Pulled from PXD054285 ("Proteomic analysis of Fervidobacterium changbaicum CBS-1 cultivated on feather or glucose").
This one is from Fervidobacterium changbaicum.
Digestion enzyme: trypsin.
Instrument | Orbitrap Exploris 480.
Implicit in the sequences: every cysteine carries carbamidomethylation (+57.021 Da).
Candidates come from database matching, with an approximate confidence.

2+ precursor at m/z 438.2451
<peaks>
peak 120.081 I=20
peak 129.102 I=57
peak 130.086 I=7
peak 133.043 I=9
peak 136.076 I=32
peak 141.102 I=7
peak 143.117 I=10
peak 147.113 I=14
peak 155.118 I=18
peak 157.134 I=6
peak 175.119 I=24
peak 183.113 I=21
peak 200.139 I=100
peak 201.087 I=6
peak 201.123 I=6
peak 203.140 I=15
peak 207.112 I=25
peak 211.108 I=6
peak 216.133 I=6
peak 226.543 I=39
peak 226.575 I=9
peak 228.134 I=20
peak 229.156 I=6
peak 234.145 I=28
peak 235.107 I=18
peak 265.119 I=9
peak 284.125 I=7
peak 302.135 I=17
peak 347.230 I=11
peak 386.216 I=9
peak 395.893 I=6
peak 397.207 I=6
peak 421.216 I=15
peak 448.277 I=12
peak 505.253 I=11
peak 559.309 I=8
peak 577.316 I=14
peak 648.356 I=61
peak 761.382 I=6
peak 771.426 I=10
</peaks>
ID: NLAETLSK
Estimated confidence: 99%
Precursor error: -0.4 ppm
Source protein: Alpha-1,4 glucan phosphorylase (CBS1_06535, A0ABX5QUZ0)
Measured neutral mass: 874.476 Da
Residues whose order the peaks leave open: N1-L2
Fragment matches:
  129.10 y1-H2O
  130.09 y1-NH3
  147.11 y1
  183.11 int(LS-H2O)
  200.14 a2
  201.09 int(AE)
  201.12 int(LS)
  211.11 b2-NH3
  216.13 y2-H2O
  228.13 b2
  234.15 y2
  284.13 int(AET-H2O)
  302.14 int(AET)
  347.23 y3
  448.28 y4
  559.31 y5-H2O
  577.32 y5
  648.36 y6